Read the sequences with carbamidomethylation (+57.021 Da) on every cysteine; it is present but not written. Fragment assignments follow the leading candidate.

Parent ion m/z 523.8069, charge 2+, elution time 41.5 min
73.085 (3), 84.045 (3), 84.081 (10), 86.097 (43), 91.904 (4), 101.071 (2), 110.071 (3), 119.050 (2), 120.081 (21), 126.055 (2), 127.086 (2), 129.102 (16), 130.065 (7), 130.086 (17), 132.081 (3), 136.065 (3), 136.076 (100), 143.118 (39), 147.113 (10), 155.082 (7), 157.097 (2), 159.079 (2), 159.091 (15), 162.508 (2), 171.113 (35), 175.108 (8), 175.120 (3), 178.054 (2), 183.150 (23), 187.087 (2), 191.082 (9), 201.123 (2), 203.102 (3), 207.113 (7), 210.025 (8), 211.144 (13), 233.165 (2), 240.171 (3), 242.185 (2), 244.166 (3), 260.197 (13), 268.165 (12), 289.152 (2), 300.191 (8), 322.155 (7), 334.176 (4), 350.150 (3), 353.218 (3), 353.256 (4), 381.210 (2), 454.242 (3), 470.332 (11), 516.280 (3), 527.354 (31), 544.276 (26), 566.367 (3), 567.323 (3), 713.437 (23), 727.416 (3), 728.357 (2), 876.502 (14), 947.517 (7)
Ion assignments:
136.076	imm(Y)
86.097	imm(L/I)
143.118	a2
171.113	b2
527.354	y5
713.437	y6
183.150	int(PI-CO)
130.086	y1-NH3
129.102	y1-H2O
159.091	imm(W)
876.502	y7
260.197	y2
211.144	int(PI)
268.165	int(GPI)
470.332	y4
84.081	imm(K-NH3)
147.113	y1
947.517	y8
322.155	int(YW-CO)
155.082	int(GP)
334.176	b3
350.150	int(YW)
454.242	int(WGPI)
127.086	int(GP-CO)
242.185	y2-H2O
Peptide: VAYWGPILK
Match probability: 99%
Modified residues: none
Formula: C53H79N11O11
Theoretical neutral mass: 1045.5961 Da
Precursor mass error: +3.0 ppm
Matched intensity: 73%
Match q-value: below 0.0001
Precursor neutral mass: 1045.599 Da
Residues the ladder does not order: P6-I7

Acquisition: The enzyme used for digestion was trypsin. How were the spectra acquired? On Q Exactive HF, using HCD.